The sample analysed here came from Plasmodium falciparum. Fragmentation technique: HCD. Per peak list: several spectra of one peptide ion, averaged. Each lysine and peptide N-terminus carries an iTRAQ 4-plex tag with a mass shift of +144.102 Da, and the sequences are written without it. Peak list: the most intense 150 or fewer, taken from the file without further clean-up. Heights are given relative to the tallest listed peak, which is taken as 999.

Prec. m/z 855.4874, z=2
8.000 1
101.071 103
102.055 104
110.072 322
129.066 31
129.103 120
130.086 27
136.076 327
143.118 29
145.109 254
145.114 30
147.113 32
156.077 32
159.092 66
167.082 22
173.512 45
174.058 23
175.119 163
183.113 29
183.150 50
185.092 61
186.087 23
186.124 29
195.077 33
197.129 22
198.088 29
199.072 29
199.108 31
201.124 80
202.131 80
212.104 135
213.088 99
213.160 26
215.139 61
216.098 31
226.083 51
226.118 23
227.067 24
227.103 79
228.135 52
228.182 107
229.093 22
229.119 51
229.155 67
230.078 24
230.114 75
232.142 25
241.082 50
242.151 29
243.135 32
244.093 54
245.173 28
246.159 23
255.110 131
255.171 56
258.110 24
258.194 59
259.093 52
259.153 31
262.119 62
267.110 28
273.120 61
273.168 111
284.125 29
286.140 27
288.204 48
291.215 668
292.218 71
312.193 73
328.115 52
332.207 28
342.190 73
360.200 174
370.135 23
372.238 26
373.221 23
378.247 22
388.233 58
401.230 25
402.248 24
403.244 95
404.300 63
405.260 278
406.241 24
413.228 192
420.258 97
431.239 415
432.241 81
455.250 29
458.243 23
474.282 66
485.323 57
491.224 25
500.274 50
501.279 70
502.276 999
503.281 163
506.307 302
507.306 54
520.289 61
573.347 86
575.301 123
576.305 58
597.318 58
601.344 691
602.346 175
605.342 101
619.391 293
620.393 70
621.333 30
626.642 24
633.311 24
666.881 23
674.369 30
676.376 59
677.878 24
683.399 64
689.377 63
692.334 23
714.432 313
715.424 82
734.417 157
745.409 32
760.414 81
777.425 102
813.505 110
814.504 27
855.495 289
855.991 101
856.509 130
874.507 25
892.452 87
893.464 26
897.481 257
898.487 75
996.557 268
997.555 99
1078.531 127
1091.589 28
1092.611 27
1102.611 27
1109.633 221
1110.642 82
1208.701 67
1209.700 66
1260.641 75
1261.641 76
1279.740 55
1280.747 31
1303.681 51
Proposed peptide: GASAAVIVYDITNK (prob. 99%)
Modifications: only the fixed ones; Share of listed intensity explained: 63%; Order not fixed by the main ion series: none
Fragment ions: 291.215 = y1 | 405.260 = y2 | 506.307 = y3 | 619.391 = y4 | 734.417 = y5 | 897.481 = y6 | 996.557 = y7 | 1109.633 = y8 | 1208.701 = y9 | 1279.740 = y10 | 202.131 = b1 | 273.168 = b2 | 360.200 = b3 | 431.239 = b4 | 502.276 = b5 | 601.344 = b6 | 714.432 = b7 | 813.505 = b8 | 1091.589 = b10 | 388.233 = y2-NH3 | 1092.611 = y8-NH3 | 666.881 = y11-H2O²⁺ | 342.190 = b3-H2O | 413.228 = b4-H2O | 245.173 = a2 | 332.207 = a3 | 403.244 = a4 | 474.282 = a5 | 573.347 = a6 | 855.495 = precursor²⁺ | 197.129 = IT-H2O internal | 198.088 = TN-H2O internal | 201.124 = DI-CO internal | 212.104 = ASA-H2O internal | 213.160 = VI internal | 215.139 = IT internal | 216.098 = TN internal | 229.119 = DI internal | 230.114 = ASA internal | 242.151 = AAV internal | 136.076 = imm Y | 145.109 = tag ion | 292.218 = y1 M+1 | 432.241 = b4 M+1 | 503.281 = b5 M+1 | 507.306 = y3 M+1 | 602.346 = b6 M+1 | 620.393 = y4 M+1 | 715.424 = b7 M+1 | 814.504 = b8 M+1 | 855.991 = precursor²⁺ M+1 | 898.487 = y6 M+1 | 997.555 = y7 M+1 | 1110.642 = y8 M+1 | 1209.700 = y9 M+1 | 1280.747 = y10 M+1